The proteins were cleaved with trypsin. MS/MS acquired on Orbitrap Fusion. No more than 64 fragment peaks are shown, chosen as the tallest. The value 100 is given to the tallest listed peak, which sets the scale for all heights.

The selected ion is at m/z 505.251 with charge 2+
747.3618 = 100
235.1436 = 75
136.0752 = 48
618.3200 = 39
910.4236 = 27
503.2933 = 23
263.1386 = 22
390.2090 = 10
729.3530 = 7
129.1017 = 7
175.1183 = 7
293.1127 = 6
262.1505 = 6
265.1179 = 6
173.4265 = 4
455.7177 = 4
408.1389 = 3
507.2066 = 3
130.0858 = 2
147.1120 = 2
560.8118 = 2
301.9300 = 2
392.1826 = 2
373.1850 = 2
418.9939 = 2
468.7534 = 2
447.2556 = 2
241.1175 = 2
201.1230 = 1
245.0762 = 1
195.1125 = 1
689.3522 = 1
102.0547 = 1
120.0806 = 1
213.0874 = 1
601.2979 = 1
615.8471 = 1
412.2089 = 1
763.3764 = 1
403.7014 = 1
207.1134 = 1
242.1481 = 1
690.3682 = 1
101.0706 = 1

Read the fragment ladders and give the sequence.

Taking the precursor at m/z 505.251 with its charge of 2+, we get a neutral mass of 1008.487 Da.

Reading the y ions from the C-terminus, with water plus a proton (19.018) as the start:
y1 175.1183: +156.1005 = R
y2 262.1505: +87.0322 = S
y3 390.2090: +128.0585 = Q
y4 503.2933: +113.0843 = L/I
y5 618.3200: +115.0267 = D
y6 747.3618: +129.0418 = E
y7 910.4236: +163.0618 = Y
From: last y ion; to: whole peptide (MH+); difference: 99.07 = V

b ions, from the N-terminus, starting at a proton (1.007):
b2 263.1386: +262.1313 = a gap consistent with V + Y
b3 392.1826: +129.0440 = E
b4 507.2066: +115.0240 = D

The spectrum matches VYEDIQSR, whose calculated mass is 1008.488 Da. The mass differences alone cannot distinguish L from I.

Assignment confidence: very high
Labelled peaks: 101.0706 -> imm Q | 102.0547 -> imm E | 136.0752 -> imm Y | 175.1183 -> y1 | 235.1436 -> a2 | 242.1481 -> internal IQ | 245.0762 -> internal ED | 262.1505 -> y2 | 263.1386 -> b2 | 265.1179 -> internal YE-CO | 293.1127 -> internal YE | 373.1850 -> y3-NH3 | 390.2090 -> y3 | 392.1826 -> b3 | 408.1389 -> internal YED | 455.7177 -> y7 2+ | 503.2933 -> y4 | 507.2066 -> b4 | 601.2979 -> y5-NH3 | 618.3200 -> y5 | 729.3530 -> y6-H2O | 747.3618 -> y6 | 910.4236 -> y7